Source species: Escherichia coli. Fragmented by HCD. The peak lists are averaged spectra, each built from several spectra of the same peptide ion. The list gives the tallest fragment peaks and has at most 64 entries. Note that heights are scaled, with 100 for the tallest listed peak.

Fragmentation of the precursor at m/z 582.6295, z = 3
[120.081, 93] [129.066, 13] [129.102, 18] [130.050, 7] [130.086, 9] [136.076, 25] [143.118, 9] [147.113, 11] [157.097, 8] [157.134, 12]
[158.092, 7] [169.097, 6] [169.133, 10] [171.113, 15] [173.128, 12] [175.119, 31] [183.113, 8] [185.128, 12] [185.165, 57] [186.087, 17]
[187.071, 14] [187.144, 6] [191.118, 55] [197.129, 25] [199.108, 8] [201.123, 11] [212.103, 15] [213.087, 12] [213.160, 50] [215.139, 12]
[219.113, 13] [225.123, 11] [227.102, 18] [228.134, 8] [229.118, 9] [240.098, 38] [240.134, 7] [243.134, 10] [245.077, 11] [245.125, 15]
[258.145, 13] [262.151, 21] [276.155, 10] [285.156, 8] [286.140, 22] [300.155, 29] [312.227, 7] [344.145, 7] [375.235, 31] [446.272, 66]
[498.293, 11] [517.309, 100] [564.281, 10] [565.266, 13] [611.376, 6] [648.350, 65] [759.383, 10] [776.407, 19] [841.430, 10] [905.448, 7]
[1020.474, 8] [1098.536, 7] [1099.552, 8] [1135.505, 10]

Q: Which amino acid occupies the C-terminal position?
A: Arginine, R.

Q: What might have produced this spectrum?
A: VLVGELDDEQMAALSR (very high)

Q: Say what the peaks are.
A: 129.102 VG-CO internal, 157.097 VG internal, 157.134 AL-CO internal, 158.092 y1-NH3, 173.128 LS-CO internal, 175.119 y1, 183.113 LS-H2O internal, 185.128 AL internal, 185.165 a2, 187.071 GE internal, 201.123 LS internal, 213.160 b2, 215.139 EL-CO internal, 225.123 EL-H2O internal, 229.118 LD internal, 243.134 EL internal, 245.077 DE internal, 245.125 y2-NH3, 262.151 y2, 286.140 VGE internal, 300.155 GEL internal, 312.227 b3, 344.145 LDD internal, 375.235 y3, 446.272 y4, 498.293 b5, 517.309 y5, 611.376 b6, 648.350 y6, 759.383 y7-NH3, 776.407 y7, 841.430 b8, 905.448 y8, 1020.474 y9, 1098.536 b10, 1099.552 b10 M+1, 1135.505 y10

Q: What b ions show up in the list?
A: b2, b3, b5, b6, b8 and b10.

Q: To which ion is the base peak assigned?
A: m/z 517.309 is identified as y5, representing the last 5 residues (AALSR), charge 1+.

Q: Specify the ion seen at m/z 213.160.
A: m/z 213.160 = b2; the first 2 residues (VL), charge 1+.